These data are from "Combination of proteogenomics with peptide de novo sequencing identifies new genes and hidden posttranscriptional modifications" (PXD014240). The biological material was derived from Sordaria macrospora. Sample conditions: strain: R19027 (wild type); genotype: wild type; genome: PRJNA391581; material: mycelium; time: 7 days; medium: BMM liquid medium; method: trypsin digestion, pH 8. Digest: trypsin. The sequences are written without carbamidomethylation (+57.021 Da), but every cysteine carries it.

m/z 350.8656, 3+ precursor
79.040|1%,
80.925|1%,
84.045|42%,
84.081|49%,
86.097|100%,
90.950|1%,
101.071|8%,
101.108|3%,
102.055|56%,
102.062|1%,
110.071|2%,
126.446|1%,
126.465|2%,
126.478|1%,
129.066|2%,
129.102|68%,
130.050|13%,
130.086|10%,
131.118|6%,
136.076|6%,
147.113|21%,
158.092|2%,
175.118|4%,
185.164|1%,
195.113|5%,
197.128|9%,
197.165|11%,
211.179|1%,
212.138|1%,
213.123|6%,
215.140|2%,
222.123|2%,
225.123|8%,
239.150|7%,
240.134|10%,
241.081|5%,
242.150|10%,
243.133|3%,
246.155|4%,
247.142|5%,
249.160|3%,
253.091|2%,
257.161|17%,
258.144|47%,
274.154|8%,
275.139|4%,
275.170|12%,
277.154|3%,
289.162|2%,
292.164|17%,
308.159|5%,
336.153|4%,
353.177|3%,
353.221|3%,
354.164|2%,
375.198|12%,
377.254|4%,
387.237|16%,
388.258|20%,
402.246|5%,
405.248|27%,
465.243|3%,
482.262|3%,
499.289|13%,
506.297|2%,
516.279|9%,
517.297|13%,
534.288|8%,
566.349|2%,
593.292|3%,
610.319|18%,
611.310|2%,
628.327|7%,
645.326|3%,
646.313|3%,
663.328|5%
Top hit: KYLEELQK
Probability correct: 0.99
PTMs: none
Elemental formula: C48H79N11O15
Calculated mass: 1049.5757 Da
Matched intensity: 78%
Backbone bonds with an ion: 6 of 7
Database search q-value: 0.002
Peptide ends: one end was not made by the enzyme
Stretches of unproven order: K1-Y2
Annotation: y_1 (147.113), y_2 (275.170), y_3 (388.258), y_4 (517.297), b_2 (292.164), b_3 (405.248), b_4 (534.288), b_5 (663.328), y_1-H2O (129.102), y_1-NH3 (130.086), y_2-H2O (257.161), y_2-NH3 (258.144), y_4-H2O (499.289), y_5-H2O (628.327), b_2-H2O (274.154), b_2-NH3 (275.139), b_3-H2O (387.237), b_4-H2O (516.279), b_5-H2O (645.326), b_5-NH3 (646.313), a_1 (101.108), a_3 (377.254), a_4 (506.297), internal LE-CO (215.140), internal LE-H2O (225.123), internal LQ (242.150), internal LE (243.133), internal YL-CO (249.160), internal YL (277.154), imm. E-H2O (84.045), imm. K-NH3 (84.081), imm. L/I (86.097), imm. Q (101.071), imm. E (102.055), imm. Y (136.076)